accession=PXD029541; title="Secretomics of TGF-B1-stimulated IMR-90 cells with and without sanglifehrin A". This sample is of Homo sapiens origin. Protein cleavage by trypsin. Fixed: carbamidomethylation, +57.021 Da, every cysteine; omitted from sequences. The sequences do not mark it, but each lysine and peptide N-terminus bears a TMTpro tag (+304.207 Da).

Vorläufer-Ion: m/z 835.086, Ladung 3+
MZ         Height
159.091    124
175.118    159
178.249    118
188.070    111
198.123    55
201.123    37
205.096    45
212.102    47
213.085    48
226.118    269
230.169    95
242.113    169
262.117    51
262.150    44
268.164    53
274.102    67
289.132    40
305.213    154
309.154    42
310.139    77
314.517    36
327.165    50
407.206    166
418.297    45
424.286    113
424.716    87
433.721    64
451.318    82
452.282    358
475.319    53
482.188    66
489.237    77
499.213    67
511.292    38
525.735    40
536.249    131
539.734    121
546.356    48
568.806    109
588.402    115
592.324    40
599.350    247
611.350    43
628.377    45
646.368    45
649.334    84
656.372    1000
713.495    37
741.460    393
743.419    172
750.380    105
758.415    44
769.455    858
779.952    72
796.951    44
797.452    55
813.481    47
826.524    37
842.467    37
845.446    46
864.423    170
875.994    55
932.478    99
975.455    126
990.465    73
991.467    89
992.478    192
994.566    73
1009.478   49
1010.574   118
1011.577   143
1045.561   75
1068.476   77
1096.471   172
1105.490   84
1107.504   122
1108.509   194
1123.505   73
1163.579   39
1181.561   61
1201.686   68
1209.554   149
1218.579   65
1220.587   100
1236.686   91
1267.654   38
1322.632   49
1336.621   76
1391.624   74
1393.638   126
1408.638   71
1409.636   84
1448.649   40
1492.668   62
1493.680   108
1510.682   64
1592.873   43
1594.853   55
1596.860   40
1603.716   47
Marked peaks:
ion	m/z
y1	175.12
internal FG	205.10
internal P(ox)Q	242.11
internal TGD	274.10
y2-NH3	289.13
whole tag	305.21
y3	407.21
a1	424.29
b1	452.28
y4	536.25
b2	599.35
a3	628.38
y5	649.33
b3	656.37
a4	741.46
y6	750.38
b4	769.46
y7	864.42
y8-NH3	975.46
y8	992.48
y9	1107.50
y10	1220.59
y13	1493.68
Sequences that fit:
  FFGLP(ox)QTGDLDQNTIETMR (0.99)
Calculated mass: 2502.2385 Da
Explained intensity: 46%
Backbone bonds with an ion: 14 of 18
Neutral mass: 2502.236 Da